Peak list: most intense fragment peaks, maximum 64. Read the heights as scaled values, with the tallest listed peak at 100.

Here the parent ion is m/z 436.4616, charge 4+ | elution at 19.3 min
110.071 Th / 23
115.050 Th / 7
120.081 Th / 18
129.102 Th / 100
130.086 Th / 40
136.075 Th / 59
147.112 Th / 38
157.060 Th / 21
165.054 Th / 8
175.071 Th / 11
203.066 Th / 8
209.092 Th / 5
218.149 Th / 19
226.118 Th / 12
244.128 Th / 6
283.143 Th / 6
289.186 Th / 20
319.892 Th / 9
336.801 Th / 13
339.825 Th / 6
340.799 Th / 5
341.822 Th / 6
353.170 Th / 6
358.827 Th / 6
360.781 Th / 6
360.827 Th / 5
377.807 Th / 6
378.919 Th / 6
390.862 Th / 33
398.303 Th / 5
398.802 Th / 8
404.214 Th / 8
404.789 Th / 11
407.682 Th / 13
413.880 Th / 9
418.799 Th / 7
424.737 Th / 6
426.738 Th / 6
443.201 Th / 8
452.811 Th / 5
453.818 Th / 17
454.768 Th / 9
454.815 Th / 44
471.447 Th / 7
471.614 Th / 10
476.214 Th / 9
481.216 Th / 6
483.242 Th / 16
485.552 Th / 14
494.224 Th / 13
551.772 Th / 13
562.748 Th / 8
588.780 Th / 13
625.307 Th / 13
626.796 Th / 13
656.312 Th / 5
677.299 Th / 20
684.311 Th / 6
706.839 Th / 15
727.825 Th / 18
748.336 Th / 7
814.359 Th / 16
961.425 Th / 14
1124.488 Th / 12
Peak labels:
- y1-18, 129.102
- imm Y, 136.075
- y1-17, 130.086
- y1, 147.112
- imm H, 110.071
- y3, 289.186
- y2, 218.149
- imm F, 120.081
- b12(2+), 727.825
- y9(2+), 483.242
- y12(2+), 706.839
- b12(3+), 485.552
- y10(2+), 551.772
- b4, 494.224
- b10(2+), 588.780
- y11(2+), 625.307
- a2, 175.071
- b4-18, 476.214
- y4, 404.214
- b2, 203.066
- int(DK), 244.128
Candidates:
1) SDKYFHARGNYDAAK - 99%
Mods: none
Chemical formula: C77H111N23O24
Calculated monoisotopic mass: 1741.8172 Da
Mass error: +0.0 ppm
Order taken from the database: S1-D2, A7-N10

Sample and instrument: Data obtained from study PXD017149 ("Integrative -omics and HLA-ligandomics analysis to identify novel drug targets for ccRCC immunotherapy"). Taxonomy: Homo sapiens. Experimental condition: material: tumor tissue; clinical group: clear cell renal cell carcinoma; extract: HLA class II peptides (Tü39 and L243 immunoprecipitation). The peptides were analyzed without enzymatic digestion. The instrument in this experiment was LTQ Orbitrap; ions were fragmented by HCD.